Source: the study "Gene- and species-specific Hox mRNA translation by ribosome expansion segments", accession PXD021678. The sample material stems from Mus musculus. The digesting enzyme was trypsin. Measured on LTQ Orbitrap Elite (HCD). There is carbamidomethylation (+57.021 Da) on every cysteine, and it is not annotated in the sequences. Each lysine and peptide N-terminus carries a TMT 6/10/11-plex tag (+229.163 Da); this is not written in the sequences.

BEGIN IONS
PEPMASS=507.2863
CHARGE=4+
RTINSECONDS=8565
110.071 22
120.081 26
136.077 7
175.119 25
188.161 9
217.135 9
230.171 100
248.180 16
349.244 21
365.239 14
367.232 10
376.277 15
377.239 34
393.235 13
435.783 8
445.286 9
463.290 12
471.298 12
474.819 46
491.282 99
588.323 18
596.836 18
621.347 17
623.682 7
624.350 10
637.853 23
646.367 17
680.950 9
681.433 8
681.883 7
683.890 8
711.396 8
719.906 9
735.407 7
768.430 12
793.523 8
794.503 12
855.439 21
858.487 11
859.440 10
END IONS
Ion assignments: 175.119 -> y1 +R, 367.232 -> y4 2+ +SKN, 445.286 -> y5 2+ +R, 596.836 -> y8 2+ +TSD, 646.367 -> y9 2+ +V, 719.906 -> y10 2+ +F, 768.430 -> y11 2+ +P, 377.239 -> b1 +F, 491.282 -> b2 +N, 588.323 -> b3 +P, 735.407 -> b4 +F, 637.853 -> y9-NH3 2+, 711.396 -> y10-NH3 2+, 349.244 -> a1, 463.290 -> a2, 120.081 -> imm. F, 230.171 -> tag ion
Top hit: FNPFVTSDRSKNR (confidence 99%)
PTMs: only the fixed ones
Chemical formula: C84[13C]8H146N24[15N]2O25
Intensity explained: 60%
Cleavages seen: 8 of 12
Residues the ladder does not order: T6-D8, S10-N12